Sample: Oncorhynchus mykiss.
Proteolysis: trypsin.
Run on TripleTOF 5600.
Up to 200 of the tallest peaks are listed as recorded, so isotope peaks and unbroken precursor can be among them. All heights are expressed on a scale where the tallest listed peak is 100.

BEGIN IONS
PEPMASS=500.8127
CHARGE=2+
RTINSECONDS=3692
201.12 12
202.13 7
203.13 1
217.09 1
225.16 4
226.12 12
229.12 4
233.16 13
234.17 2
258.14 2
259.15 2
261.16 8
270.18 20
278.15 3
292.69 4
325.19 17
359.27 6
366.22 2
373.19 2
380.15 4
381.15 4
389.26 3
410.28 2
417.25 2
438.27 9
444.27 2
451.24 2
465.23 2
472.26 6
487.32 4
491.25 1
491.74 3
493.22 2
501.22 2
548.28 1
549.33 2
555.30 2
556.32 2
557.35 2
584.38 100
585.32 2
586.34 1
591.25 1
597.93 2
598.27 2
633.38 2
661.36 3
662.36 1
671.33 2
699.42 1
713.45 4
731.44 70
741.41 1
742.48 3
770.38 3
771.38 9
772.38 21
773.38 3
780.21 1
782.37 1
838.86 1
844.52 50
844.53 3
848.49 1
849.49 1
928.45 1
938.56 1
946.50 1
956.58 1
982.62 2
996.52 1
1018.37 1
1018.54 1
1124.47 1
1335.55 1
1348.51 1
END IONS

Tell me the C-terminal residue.
It is lysine (K).

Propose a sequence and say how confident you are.
GVLFPQVIK
Confidence: 99%

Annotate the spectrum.
internal LF-CO: 233.16
internal LF: 261.16
b3: 270.18
y5 2+: 292.69
internal PQV: 325.19
y3: 359.27
y6 2+: 366.22
internal FPQ: 373.19
b4: 417.25
internal PQVI: 438.27
internal FPQV: 472.26
y4: 487.32
y5: 584.38
y6: 731.44
y7: 844.53

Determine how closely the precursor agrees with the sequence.
The error is -0.9 ppm, given a calculated m/z of 500.8131.

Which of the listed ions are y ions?
y3, y4, y5, y6 and y7.

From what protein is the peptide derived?
Fructose-bisphosphate aldolase (A0A8C7RRJ6), residues 89 to 97; the same sequence is also encoded elsewhere (other genes: 4).